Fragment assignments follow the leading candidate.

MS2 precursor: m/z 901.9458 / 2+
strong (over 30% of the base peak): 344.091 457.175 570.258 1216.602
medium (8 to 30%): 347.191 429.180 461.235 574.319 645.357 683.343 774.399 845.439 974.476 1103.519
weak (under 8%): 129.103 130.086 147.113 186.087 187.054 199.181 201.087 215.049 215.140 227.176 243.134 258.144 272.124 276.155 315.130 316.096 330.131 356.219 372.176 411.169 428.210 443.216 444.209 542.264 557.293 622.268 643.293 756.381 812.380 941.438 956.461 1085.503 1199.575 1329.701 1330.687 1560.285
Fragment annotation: y1+ +K at 147.113 | y2+ +E at 276.155 | y3+ +A at 347.191 | y4+ +N at 461.235 | y5+ +L at 574.319 | y6+ +A at 645.357 | y7+ +E at 774.399 | y8+ +A at 845.439 | y9+ +E at 974.476 | y10+ +E at 1103.519 | y11+ +L at 1216.602 | y12+ +I at 1329.701 | y1-H2O+ at 129.103 | y1-NH3+ at 130.086 | y2-H2O+ at 258.144 | y4-NH3+ at 444.209 | y5-NH3+ at 557.293 | y7-H2O+ at 756.381 | y9-H2O+ at 956.461 | y10-H2O+ at 1085.503 | y11-NH3+ at 1199.575 | internal NA at 186.087 | internal LI-CO at 199.181 | internal AE at 201.087 | internal EL-CO at 215.140 | internal LI at 227.176 | internal EL at 243.134 | internal AEA at 272.124 | internal NAE at 315.130 | internal EEA at 330.131 | internal ELI at 356.219 | internal LEE at 372.176 | internal EALN at 428.210 | internal LEEA at 443.216
Proposed sequence: C[Carbamidomethyl]AELILEEAEALNAEK
Assignment confidence: 0.99
Could also be: none
Mods: carbamidomethylation on C1 | Chemical formula: C76H127N19O29S | Theoretical neutral mass: 1801.8768 Da | Matched intensity: 50% | Bond coverage: 12 of 15 | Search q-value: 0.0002 | Source protein: Glucose-methanol-choline oxidoreductase N-terminal domain-containing protein (BJF96_g7313, A0A2J8FBV7) | Location: 537-552

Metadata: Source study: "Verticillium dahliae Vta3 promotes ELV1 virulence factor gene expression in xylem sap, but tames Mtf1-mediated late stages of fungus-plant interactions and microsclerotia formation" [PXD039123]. The origin of the sample is Verticillium dahliae JR2. Experimental condition: strain: JR2; material: mycelium; medium: potato dextrose medium; time: 5 days growth; extract: GFP-Trap pull-down eluate. Protease for the digest: trypsin. Which instrument? Q Exactive HF. These are deconvoluted peaks, so an ion of higher charge, the precursor included, can appear at its 1+ m/z.